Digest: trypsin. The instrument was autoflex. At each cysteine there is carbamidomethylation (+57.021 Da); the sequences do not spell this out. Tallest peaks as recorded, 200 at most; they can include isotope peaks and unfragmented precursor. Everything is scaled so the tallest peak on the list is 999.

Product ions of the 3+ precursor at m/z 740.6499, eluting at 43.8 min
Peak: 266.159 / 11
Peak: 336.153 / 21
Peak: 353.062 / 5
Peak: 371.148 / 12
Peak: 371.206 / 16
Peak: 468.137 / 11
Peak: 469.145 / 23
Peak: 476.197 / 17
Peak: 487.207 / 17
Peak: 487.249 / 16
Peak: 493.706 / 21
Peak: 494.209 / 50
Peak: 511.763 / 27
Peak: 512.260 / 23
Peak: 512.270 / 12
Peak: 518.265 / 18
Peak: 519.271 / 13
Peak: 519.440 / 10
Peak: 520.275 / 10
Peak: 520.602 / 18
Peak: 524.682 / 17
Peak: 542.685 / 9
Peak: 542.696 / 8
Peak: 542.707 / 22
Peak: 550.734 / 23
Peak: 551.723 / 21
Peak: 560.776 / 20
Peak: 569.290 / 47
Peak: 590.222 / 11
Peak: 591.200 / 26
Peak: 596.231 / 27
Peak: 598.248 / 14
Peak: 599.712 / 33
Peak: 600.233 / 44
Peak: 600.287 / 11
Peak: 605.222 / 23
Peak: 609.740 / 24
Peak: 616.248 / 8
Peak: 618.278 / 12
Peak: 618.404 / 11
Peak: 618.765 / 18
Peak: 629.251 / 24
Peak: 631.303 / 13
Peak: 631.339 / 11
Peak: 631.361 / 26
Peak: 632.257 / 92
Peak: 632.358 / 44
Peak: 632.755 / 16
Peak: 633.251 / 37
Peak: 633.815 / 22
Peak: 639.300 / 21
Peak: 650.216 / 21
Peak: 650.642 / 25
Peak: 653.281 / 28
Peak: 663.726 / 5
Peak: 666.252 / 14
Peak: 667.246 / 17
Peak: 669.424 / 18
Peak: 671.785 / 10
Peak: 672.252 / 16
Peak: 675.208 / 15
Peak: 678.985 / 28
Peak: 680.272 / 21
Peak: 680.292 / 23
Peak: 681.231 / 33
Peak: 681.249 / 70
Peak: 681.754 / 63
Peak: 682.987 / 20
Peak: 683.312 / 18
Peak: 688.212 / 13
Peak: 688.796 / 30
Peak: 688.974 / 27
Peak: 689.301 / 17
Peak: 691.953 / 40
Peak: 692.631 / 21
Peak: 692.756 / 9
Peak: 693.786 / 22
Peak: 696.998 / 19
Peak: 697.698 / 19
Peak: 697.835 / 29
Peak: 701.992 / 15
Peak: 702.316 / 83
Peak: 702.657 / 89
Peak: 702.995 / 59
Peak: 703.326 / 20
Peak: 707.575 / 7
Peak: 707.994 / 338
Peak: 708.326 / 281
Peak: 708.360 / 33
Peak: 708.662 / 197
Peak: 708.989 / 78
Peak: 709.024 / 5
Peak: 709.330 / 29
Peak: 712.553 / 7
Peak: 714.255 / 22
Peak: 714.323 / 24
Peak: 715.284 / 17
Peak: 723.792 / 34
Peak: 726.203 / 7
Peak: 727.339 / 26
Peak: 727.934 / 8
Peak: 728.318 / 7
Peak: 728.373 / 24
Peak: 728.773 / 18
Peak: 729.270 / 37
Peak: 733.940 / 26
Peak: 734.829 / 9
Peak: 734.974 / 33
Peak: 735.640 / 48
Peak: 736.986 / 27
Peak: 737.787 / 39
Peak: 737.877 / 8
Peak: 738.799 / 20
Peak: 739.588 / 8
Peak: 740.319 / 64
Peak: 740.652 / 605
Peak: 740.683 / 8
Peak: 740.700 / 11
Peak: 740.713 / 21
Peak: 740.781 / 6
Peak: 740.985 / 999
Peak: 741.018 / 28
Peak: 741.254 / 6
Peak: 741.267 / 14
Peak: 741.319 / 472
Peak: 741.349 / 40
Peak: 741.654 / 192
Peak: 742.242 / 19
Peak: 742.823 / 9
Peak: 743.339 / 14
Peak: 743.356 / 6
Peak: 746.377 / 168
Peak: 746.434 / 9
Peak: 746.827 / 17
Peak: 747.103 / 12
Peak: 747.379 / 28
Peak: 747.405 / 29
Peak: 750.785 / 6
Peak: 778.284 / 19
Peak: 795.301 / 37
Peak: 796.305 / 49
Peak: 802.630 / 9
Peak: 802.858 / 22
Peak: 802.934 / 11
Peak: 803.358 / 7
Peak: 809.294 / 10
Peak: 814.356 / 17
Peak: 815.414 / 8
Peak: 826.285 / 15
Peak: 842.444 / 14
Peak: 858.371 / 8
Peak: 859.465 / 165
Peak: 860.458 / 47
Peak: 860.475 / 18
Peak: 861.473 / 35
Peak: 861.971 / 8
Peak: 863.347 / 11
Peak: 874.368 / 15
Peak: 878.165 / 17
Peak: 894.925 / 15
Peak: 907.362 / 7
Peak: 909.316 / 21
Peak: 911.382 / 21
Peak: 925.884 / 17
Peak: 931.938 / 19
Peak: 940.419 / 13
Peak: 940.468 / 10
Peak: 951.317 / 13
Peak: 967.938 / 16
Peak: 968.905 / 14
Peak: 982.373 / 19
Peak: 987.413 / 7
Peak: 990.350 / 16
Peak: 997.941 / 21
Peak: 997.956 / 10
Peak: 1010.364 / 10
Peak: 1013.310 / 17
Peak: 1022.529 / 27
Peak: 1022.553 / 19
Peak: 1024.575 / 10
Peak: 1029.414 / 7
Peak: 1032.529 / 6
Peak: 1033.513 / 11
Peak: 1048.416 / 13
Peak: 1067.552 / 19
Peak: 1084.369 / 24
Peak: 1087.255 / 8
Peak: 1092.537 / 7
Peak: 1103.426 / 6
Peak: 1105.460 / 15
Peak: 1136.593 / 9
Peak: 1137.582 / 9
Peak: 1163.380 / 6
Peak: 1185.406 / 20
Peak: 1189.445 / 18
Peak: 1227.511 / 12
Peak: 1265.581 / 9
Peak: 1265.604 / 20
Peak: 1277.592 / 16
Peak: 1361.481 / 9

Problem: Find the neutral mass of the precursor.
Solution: By the relation M = (m/z − 1.00728) × 3, M is 2218.928 Da.

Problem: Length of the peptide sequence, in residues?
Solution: It has 18 residues.

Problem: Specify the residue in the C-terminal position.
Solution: Lysine, i.e. K.

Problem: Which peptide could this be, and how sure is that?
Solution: GDS[+79.9663]KKDDEENYLDLFSHK (prob. 99%)

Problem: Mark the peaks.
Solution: 266.159 y2-H2O, 371.206 y3, 487.249 internal-KKDD, 493.706 b9-H3PO4²⁺, 511.763 y8²⁺, 518.265 y4, 519.271 y4+i, 542.696 b9²⁺, 550.734 b10-H3PO4²⁺, 591.200 b10-NH3²⁺, 596.231 b5, 599.712 b10²⁺, 631.361 y5, 632.257 b11-H3PO4²⁺, 632.755 b11-H3PO4²⁺+i, 672.252 b11-H2O²⁺, 681.249 b11²⁺, 681.754 b11²⁺+i, 688.796 b12-H3PO4²⁺, 689.301 b12-H3PO4²⁺+i, 697.835 y11²⁺, 707.994 p-H3PO4³⁺, 708.326 p-H3PO4³⁺+i, 708.662 p-H3PO4³⁺+2i, 728.318 b7-H3PO4, 728.373 y6-H2O, 728.773 b12-H2O²⁺, 729.270 b12-NH3²⁺, 734.974 p-NH3³⁺, 737.787 b12²⁺, 740.652 p³⁺, 746.377 y6, 746.827 y12-NH3²⁺, 795.301 b13²⁺, 802.858 b14-H3PO4²⁺, 803.358 b14-H3PO4²⁺+i, 826.285 b7, 842.444 y7-NH3, 859.465 y7, 860.475 y7+i, 931.938 y15-H2O²⁺, 968.905 b16²⁺, 1022.529 y8, 1084.369 b9, 1265.604 y10, 1361.481 b11

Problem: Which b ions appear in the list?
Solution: b5, b7, b9, b10, b11, b12, b13 and b16.

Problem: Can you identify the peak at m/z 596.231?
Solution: The identity of the m/z 596.231 peak is b5: the first 5 residues (GDSKK), charge 1+.

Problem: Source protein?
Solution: KH domain-containing, RNA-binding, signal transduction-associated protein 1 (KHDRBS1, Q07666), residues 135 to 152.

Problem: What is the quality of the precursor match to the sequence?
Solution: Calculated m/z: 740.6546; error: -6.3 ppm.